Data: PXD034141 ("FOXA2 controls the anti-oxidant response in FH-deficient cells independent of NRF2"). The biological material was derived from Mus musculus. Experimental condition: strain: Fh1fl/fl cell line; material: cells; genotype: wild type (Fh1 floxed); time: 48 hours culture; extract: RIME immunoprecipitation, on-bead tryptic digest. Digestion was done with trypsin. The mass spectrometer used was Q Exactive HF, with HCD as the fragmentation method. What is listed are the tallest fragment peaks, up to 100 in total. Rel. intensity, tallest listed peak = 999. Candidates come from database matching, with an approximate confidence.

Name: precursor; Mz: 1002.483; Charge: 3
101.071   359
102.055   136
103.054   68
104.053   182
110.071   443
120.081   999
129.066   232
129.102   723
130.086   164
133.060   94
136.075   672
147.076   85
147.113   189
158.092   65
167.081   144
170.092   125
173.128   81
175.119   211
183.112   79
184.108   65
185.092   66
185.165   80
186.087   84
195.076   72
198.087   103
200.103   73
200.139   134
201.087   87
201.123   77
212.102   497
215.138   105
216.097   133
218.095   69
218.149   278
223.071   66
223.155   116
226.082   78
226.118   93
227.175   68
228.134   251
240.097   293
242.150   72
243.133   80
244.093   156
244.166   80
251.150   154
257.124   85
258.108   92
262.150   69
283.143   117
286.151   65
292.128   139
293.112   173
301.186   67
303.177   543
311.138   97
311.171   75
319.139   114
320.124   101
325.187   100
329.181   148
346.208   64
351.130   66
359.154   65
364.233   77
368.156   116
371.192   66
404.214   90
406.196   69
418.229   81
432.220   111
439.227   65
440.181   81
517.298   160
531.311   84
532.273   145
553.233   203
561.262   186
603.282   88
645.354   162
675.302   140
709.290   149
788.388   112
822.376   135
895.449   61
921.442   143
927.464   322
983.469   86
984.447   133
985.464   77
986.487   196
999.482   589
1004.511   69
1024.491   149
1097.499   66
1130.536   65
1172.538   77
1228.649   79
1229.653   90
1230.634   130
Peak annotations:
| m/z | ion |
|---|---|
| 101.071 | Imm-Q |
| 102.055 | Imm-E |
| 104.053 | Imm-M |
| 110.071 | Imm-H |
| 158.092 | y1-NH3 |
| 175.119 | y1 |
| 215.138 | b2 |
| 262.150 | y2 |
| 439.227 | b8-H2O++ |
| 709.290 | y6 |
| 822.376 | y7 |
| 895.449 | b8 |
| 921.442 | y8 |
| 984.447 | b18-NH3++ |
| 1024.491 | b9 |
Candidate sequences:
1) TLHETELAELQ[+0.9840]SQISDTSVVLSMDNSR with an M+1 precursor [tentative]
2) TLHETELAELQSQ[+0.9840]ISDTSVVLSMDNSR with an M+1 precursor [speculative]
Neutral mass: 3004.427 Da (M+1 peak)